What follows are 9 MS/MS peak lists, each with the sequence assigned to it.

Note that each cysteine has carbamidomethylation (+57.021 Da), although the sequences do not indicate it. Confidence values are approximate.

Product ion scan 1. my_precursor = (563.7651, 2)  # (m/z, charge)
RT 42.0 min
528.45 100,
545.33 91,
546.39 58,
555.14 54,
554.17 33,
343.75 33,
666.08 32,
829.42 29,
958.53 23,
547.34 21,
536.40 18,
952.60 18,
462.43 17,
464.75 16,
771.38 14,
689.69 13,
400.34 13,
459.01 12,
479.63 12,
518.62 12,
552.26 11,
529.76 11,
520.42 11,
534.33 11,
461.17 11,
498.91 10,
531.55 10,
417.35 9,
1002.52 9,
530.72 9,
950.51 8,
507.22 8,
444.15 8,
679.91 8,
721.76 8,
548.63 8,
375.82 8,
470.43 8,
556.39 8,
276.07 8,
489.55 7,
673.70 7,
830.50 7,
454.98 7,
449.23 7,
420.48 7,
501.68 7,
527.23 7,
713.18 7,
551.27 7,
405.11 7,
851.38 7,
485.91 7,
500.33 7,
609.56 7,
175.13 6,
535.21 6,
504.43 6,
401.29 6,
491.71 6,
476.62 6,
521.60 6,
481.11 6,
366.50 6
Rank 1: APEYGFWEK
Chance of being right: 0.99
Lower-ranked matches: none in contention
Calculated mass: 1125.5131 Da
Backbone bonds with an ion: 7 of 8
Annotated peaks:
276.07: y(2)
461.17: b(4)
462.43: y(3)
500.33: b(5)-H2O
528.45: y(8)²⁺
555.14: precursor-H2O²⁺
609.56: y(4)
666.08: y(5)
829.42: y(6)
830.50: y(6) isotope
851.38: b(7)
958.53: y(7)

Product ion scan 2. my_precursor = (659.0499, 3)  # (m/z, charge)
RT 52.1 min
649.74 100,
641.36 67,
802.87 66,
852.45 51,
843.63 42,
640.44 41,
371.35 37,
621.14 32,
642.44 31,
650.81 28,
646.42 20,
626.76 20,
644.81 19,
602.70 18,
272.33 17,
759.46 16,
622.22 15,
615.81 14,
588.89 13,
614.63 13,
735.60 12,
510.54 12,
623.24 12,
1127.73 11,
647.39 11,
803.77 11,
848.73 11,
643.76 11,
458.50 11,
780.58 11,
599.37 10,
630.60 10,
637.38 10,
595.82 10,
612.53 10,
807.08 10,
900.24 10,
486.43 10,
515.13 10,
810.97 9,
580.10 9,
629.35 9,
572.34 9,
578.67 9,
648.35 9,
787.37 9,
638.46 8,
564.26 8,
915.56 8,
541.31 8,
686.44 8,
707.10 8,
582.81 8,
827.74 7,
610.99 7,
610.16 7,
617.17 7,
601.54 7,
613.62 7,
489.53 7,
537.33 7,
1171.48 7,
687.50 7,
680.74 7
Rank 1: KTIVPYVNLVINYSVPR
Chance of being right: 0.99
Lower-ranked matches: none in contention
Calculated mass: 1974.1302 Da
Backbone bonds with an ion: 8 of 16
Annotated peaks:
272.33: y(2)
371.35: y(3)
458.50: y(4) or b(8)²⁺
515.13: b(9)²⁺
621.14: b(11)²⁺
637.38: y(11)²⁺
735.60: y(6)
759.46: b(13)²⁺
802.87: b(14)²⁺
843.63: b(15)-H2O²⁺
848.73: y(7)
852.45: b(15)²⁺
915.56: b(8)
1127.73: b(10)

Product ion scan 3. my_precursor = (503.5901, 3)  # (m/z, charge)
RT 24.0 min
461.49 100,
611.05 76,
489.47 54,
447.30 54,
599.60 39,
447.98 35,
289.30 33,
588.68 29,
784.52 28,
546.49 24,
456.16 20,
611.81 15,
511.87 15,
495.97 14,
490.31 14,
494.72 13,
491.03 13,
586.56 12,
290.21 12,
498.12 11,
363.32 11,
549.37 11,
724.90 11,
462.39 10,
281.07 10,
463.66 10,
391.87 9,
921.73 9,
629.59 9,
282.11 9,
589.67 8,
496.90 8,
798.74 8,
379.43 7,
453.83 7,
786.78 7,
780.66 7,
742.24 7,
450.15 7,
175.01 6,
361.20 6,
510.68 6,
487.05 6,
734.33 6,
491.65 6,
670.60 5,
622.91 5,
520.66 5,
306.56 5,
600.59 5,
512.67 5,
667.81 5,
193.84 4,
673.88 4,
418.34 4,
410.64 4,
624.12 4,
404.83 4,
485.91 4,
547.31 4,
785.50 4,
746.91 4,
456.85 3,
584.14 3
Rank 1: ARIEEAGGHVAENR
Chance of being right: 0.99
Lower-ranked matches: none in contention
Calculated mass: 1507.7492 Da
Backbone bonds with an ion: 9 of 13
Annotated peaks:
289.30: y(2)
363.32: y(6)²⁺
391.87: y(7)²⁺
418.34: y(3)
456.16: y(9)²⁺
461.49: b(9)²⁺
489.47: y(4)
490.31: y(4) isotope
520.66: y(10)²⁺
546.49: b(11)²⁺
588.68: y(5)
589.67: y(5) isotope
599.60: b(5)
600.59: b(5) isotope
611.05: b(12)²⁺
670.60: b(6)
784.52: b(8)
785.50: b(8) isotope
921.73: b(9)

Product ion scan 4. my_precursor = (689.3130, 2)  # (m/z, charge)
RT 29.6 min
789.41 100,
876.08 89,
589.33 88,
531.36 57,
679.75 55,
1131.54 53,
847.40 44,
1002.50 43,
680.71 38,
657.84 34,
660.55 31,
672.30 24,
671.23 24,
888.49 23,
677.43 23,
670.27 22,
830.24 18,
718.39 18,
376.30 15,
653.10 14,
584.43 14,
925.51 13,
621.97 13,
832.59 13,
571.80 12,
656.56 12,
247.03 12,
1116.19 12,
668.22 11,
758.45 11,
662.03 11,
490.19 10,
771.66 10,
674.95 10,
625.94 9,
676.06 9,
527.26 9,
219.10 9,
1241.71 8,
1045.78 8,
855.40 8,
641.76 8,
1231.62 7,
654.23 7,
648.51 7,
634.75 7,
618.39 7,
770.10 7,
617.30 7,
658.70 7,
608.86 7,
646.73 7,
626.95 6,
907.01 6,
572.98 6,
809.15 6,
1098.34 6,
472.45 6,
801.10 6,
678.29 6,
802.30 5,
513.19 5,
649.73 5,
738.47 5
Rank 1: M[Oxidation]VENVEEPTADK
Chance of being right: 0.99
Lower-ranked matches: none in contention
Calculated mass: 1376.6130 Da
Backbone bonds with an ion: 7 of 11
Annotated peaks:
219.10: a(2)
247.03: b(2)
376.30: b(3)
490.19: b(4)
531.36: y(5)
589.33: b(5)
660.55: y(6)
718.39: b(6)
789.41: y(7)
847.40: b(7)
888.49: y(8)
1002.50: y(9)
1131.54: y(10)
1231.62: b(11)

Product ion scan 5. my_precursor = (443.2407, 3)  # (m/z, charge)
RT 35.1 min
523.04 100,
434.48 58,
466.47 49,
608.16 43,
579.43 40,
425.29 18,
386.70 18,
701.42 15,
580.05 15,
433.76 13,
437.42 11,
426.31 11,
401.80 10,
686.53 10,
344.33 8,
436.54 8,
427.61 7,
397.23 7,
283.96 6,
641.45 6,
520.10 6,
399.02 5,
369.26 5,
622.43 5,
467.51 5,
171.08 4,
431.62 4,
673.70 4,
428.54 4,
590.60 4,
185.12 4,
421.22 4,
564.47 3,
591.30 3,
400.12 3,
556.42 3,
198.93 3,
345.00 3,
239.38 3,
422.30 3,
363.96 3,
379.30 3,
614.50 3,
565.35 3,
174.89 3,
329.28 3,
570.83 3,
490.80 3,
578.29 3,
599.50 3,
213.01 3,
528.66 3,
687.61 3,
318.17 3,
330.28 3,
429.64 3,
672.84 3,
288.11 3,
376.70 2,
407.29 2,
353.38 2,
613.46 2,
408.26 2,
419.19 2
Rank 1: LGILEDANNRGR
Chance of being right: 0.99
Lower-ranked matches: none in contention
Calculated mass: 1326.7004 Da
Backbone bonds with an ion: 6 of 11
Annotated peaks:
171.08: b(2)
344.33: y(6)²⁺
386.70: y(10)³⁺
397.23: b(4)
401.80: y(7)²⁺
437.42: precursor-H2O³⁺
466.47: y(8)²⁺
523.04: y(9)²⁺
579.43: y(10)²⁺
608.16: y(11)²⁺
641.45: b(6)

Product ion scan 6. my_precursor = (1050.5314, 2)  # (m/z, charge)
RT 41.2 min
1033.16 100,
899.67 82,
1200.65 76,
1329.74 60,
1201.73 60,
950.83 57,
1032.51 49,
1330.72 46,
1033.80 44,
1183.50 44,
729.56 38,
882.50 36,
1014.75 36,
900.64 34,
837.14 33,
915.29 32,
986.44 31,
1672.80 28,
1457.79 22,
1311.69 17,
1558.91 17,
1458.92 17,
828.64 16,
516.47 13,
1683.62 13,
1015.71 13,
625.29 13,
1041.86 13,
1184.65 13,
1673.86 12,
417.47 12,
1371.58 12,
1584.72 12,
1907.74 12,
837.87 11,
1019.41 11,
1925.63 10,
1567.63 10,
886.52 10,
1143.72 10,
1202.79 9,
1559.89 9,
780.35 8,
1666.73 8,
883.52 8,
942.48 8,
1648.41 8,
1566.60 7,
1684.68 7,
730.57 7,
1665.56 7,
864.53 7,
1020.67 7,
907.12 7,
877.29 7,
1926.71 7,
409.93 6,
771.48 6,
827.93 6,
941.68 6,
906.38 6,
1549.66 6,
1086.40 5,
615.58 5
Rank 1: EAAGVNTKEGEDAVNVVLER
Chance of being right: 0.99
Lower-ranked matches: none in contention
Calculated mass: 2099.0495 Da
Backbone bonds with an ion: 16 of 19
Annotated peaks:
417.47: y(3)
516.47: y(4)
625.29: b(7)-H2O
729.56: y(6)
730.57: y(6) isotope
771.48: b(8)
780.35: y(14)²⁺
828.64: y(7)
837.14: y(15)²⁺
882.50: b(9)-H2O
886.52: y(16)²⁺
899.67: y(8)
906.38: y(17)-H2O²⁺
915.29: y(17)²⁺
941.68: y(18)-H2O²⁺
950.83: y(18)²⁺
986.44: y(19)²⁺
1014.75: y(9)
1015.71: y(9) isotope
1041.86: precursor-H2O²⁺
1086.40: b(11)
1143.72: y(10)
1200.65: y(11)
1311.69: y(12)-H2O
1329.74: y(12)
1330.72: y(12) isotope
1371.58: b(14)
1457.79: y(13)
1458.92: y(13) isotope
1558.91: y(14)
1559.89: y(14) isotope
1584.72: b(16)
1672.80: y(15)
1673.86: y(15) isotope

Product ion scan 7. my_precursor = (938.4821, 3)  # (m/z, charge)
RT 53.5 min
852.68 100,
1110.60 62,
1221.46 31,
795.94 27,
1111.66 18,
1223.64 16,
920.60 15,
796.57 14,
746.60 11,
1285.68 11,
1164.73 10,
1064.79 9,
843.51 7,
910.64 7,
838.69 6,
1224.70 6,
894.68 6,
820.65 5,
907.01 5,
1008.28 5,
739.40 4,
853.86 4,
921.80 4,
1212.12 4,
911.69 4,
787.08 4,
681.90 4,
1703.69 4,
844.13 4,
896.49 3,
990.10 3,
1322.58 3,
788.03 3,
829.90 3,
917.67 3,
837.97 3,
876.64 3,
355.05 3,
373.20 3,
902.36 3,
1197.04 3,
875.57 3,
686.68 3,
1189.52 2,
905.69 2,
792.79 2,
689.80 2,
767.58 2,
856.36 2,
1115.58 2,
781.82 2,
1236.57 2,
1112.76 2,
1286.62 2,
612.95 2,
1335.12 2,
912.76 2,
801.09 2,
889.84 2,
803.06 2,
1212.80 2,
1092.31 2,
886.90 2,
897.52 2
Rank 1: IM[Oxidation]RPQSM[Oxidation]IEEDEVLPDVITVIEPK
Chance of being right: 0.90
Lower-ranked matches: none in contention
Calculated mass: 2812.4238 Da
Backbone bonds with an ion: 9 of 23
Annotated peaks:
373.20: y(3)
681.90: b(11)²⁺
746.60: b(12)²⁺
795.94: b(13)²⁺
852.68: b(14)²⁺
1008.28: b(17)²⁺
1064.79: b(18)²⁺
1110.60: y(10)
1111.66: y(10) isotope
1164.73: b(20)²⁺
1221.46: b(21)²⁺
1223.64: y(11)
1224.70: y(11) isotope
1285.68: b(22)²⁺
1703.69: b(14)

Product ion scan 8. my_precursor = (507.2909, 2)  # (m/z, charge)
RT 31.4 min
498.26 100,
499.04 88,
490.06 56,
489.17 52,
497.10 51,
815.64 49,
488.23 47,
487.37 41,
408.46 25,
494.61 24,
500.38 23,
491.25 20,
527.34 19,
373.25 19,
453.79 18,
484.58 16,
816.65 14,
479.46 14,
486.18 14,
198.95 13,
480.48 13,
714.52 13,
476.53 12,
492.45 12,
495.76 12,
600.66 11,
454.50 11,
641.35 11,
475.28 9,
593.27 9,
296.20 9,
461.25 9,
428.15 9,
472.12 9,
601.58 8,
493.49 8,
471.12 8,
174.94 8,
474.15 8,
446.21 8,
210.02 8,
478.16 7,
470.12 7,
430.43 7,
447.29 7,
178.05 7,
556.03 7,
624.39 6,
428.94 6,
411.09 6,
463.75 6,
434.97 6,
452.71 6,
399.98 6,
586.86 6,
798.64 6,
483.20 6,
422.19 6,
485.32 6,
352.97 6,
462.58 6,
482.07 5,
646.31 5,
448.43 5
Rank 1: VVTNINPTR
Chance of being right: 0.99
Lower-ranked matches: none in contention
Calculated mass: 1012.5665 Da
Backbone bonds with an ion: 5 of 8
Annotated peaks:
174.94: y(1)
373.25: y(3)
408.46: y(7)²⁺
487.37: y(4)
498.26: precursor-H2O²⁺
527.34: b(5)
624.39: b(6)-NH3
641.35: b(6)
714.52: y(6)
815.64: y(7)
816.65: y(7) isotope

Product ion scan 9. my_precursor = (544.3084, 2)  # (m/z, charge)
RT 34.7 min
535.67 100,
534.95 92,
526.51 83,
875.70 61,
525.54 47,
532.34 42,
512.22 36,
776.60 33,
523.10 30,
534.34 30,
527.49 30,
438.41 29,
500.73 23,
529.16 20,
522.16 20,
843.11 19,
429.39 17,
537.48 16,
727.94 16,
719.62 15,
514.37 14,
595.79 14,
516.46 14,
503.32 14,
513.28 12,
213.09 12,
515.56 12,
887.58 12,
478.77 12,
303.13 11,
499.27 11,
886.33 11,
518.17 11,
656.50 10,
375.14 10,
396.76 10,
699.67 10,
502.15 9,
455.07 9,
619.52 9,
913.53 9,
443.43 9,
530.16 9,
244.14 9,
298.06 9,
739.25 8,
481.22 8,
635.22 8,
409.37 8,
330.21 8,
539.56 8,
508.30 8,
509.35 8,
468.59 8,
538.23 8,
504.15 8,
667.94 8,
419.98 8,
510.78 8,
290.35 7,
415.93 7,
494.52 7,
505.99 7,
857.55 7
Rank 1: IVVGGTEGISR
Chance of being right: 0.98
Lower-ranked matches: none in contention
Calculated mass: 1086.6033 Da
Backbone bonds with an ion: 5 of 10
Annotated peaks:
438.41: y(9)²⁺
535.67: precursor-H2O²⁺
656.50: b(7)
719.62: y(7)
776.60: y(8)
857.55: y(9)-H2O
875.70: y(9)
913.53: b(10)

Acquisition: The sample comes from Trypanosoma brucei. The study characterises the Trypanosoma brucei ER-associated mRNA-binding protein ERBP1. Proteins co-purifying with TAP-tagged ERBP1 from bloodstream-form cells were identified by LC-MS in three independent experiments, with TAP-GFP cell lines as control. Experimental condition: material: bloodstream-form cells, affinity-purified protein complexes; extract: tandem affinity purification eluate. Digestion of the proteins employed trypsin. Note that the data were acquired on LTQ Orbitrap with CID fragmentation. Fragment tolerance: 0.5 m/z.